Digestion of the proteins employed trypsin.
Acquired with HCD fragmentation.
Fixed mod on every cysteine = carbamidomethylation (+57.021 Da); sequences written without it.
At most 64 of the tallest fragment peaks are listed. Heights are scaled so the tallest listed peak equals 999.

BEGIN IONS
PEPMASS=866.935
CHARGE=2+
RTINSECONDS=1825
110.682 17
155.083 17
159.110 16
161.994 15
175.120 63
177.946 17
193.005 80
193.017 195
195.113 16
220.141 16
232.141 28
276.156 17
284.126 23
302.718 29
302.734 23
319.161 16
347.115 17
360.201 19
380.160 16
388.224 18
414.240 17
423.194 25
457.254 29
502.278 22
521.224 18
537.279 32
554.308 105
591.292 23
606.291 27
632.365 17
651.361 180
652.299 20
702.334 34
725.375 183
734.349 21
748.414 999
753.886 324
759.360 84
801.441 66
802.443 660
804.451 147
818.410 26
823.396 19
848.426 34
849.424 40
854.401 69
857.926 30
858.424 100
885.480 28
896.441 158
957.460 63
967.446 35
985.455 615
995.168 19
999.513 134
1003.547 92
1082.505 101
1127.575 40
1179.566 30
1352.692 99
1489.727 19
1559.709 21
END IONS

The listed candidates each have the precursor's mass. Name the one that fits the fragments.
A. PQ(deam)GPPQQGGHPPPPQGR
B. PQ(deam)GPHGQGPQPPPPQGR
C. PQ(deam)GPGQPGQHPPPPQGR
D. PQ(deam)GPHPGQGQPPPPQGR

A; PQ(deam)GPPQQGGHPPPPQGR. b and y ions matched in the spectrum: 20 for A, 15 for B, 16 for C and 15 for D.

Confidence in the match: near certain
Fragment assignments:
748.414 y7
985.455 b10
753.886 y15^2+
725.375 y14^2+
651.361 y6
999.513 y10
554.308 y5
1082.505 b11
858.424 p-NH3^2+
1352.692 y13
957.460 a10
175.120 y1
1127.575 y11
967.446 b10-H2O
537.279 y5-NH3
857.926 p-H2O^2+
1179.566 b12
457.254 y4
885.480 y8
232.141 y2
606.291 b6
818.410 y16^2+
284.126 b3
734.349 b7
1489.727 y15-NH3
360.201 y3
155.083 internal GP
195.113 internal PP